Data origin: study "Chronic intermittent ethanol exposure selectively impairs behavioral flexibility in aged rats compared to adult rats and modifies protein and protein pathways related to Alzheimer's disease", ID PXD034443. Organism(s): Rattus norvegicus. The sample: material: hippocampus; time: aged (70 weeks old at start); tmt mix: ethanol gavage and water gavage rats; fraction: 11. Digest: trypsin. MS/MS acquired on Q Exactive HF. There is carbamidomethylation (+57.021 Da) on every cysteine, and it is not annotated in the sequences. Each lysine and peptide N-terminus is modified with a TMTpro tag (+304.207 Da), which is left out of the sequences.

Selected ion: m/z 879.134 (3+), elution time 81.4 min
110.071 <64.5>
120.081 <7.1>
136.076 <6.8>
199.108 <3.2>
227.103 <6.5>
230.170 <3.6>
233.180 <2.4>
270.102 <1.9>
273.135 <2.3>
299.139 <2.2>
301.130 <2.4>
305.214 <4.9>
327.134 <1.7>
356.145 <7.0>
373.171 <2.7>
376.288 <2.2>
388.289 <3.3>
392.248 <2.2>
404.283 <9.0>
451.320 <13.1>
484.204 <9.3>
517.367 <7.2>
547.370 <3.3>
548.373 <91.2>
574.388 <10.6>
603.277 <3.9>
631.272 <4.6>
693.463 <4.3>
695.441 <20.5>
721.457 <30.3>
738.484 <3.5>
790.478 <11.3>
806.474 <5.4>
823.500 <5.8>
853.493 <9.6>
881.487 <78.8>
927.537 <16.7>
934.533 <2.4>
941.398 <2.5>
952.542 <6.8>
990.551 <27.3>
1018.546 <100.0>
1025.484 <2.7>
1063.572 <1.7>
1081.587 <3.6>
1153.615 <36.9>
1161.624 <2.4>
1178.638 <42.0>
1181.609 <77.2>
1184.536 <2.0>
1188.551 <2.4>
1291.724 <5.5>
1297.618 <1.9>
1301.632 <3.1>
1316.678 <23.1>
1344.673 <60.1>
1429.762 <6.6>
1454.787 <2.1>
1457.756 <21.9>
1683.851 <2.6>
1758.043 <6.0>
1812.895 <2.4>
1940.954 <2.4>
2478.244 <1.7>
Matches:
1) VLGFCHYYLPEEQFPK, probability 0.99
Explained intensity: 91% | Bonds covered: 15 of 15 | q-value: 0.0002 | Protein: Sodium/potassium-transporting ATPase subunit alpha-3 (Atp1a3, P06687) | Position in protein: 542-557 | Taxon: Rattus norvegicus | Measured neutral mass: 2634.380 Da | Stretches of unproven order: none
Interpreted peaks:
ion	m/z
H immonium	110.07
F immonium	120.08
Y immonium	136.08
int PE-28	199.11
int PE	227.10
int HY-28	273.14
int YY-28	299.14
int HY	301.13
intact tag	305.21
int YY	327.13
int PEE	356.15
a1	376.29
b1	404.28
y1	451.32
int PEEQ	484.20
b2	517.37
y2	548.37
b3	574.39
int PEEQF	631.27
a4	693.46
y3	695.44
b4	721.46
y4-17	806.47
y4	823.50
a5	853.49
b5	881.49
y5-18	934.53
y5	952.54
a6	990.55
b6	1018.55
y6-18	1063.57
y6	1081.59
a7	1153.62
y7	1178.64
b7	1181.61
y8	1291.72
a8	1316.68
b8	1344.67
a9	1429.76
y9	1454.79
b9	1457.76
b11	1683.85
b12	1812.90
b13	1940.95